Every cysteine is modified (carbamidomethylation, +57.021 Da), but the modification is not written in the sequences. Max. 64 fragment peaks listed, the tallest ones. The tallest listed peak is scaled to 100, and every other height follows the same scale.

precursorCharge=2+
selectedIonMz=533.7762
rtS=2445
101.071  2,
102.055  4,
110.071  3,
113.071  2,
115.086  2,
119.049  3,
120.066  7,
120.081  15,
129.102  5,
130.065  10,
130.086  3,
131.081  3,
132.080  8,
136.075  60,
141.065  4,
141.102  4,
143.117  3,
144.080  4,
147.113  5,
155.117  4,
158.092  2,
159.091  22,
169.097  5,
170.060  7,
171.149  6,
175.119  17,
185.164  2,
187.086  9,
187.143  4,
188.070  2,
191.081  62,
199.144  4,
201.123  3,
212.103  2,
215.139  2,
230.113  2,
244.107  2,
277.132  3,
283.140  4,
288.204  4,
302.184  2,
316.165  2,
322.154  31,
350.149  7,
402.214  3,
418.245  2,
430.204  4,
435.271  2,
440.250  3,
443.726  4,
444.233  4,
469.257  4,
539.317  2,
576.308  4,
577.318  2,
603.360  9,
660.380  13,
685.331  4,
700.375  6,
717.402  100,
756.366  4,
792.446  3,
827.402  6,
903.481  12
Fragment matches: Imm-F 120.081; Imm-Y 136.075; internal PA-CO 141.102; y1-NH3 158.092; Imm-W 159.091; internal PA 169.097; y1 175.119; internal GGP 212.103; internal WG 244.107; internal GGPA 283.140; y2 288.204; y5^2 302.184; internal PAF 316.165; a2 322.154; b2 350.149; y3-NH3 418.245; y3 435.271; y5 603.360; y6 660.380; y7-NH3 700.375; y7 717.402; y8 903.481
Sequence: YWGGPAFLR [almost certain]
Modified residues: none
Precursor mass error: -1.6 ppm
Share of listed intensity explained: 59%
Bond coverage: 7 of 8
Protein match: Sulfide:quinone oxidoreductase, mitochondrial (SQOR, Q9Y6N5)
Location: 434-442
Protein's organism: Homo sapiens
Observed mass: 1065.538 Da
Order not fixed by the main ion series: P5-A6

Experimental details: Species: Homo sapiens. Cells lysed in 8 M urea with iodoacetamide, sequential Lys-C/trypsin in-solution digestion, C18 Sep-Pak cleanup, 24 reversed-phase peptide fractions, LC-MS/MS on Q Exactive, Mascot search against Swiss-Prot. Recorded for this sample: run type: fraction series; strain: HCCLM3; material: cells; health: hepatocellular carcinoma; method: Q Exactive, data-dependent LC-MS/MS. Fragment ions were generated by HCD.